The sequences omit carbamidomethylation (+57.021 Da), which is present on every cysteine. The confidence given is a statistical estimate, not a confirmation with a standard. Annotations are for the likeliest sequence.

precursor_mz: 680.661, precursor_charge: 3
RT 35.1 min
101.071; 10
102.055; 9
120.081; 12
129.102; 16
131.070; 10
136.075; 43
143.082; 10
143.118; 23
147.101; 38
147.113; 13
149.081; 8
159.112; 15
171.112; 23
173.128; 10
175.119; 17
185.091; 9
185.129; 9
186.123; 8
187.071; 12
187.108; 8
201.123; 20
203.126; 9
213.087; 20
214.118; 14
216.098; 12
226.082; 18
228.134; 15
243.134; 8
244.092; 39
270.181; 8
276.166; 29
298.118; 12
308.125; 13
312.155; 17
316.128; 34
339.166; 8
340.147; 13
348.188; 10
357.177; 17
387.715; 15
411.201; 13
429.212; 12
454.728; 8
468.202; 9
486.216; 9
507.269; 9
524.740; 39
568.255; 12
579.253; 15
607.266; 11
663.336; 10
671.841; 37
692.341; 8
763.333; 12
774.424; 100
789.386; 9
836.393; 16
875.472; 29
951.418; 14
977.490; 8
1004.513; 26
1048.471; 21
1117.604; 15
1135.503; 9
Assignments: 129.102 (y1-H2O), 136.075 (Y immonium), 147.113 (y1), 186.123 (y2-H2O), 187.108 (y2-NH3), 216.098 (int. ASG), 270.181 (int. VAV), 308.125 (b3), 348.188 (y4), 524.740 (y11(2+)), 568.255 (y12(2+)), 579.253 (y6), 692.341 (y7), 836.393 (y9), 951.418 (y10), 1048.471 (y11), 1135.503 (y12)
ID: SGYLNTVAVSPDGSLCASGGK (probable)
Formula: C85H138N24O32S | Share of listed intensity explained: 24% | Backbone bonds with an ion: 9 of 20 | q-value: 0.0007 | Neutral mass: 2038.961 Da | Residues the ladder does not order: S1-Y3, L4-V9, G13-S14, C16-A17, S18-G20

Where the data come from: The material is from Arabidopsis thaliana. Sample details: material: anthers; time: flower stage 12-15; genotype: QQS overexpression (35S:QQS-Flag); extract: anti-FLAG immunoprecipitation. The sample was digested using trypsin. Measured on LTQ (HCD).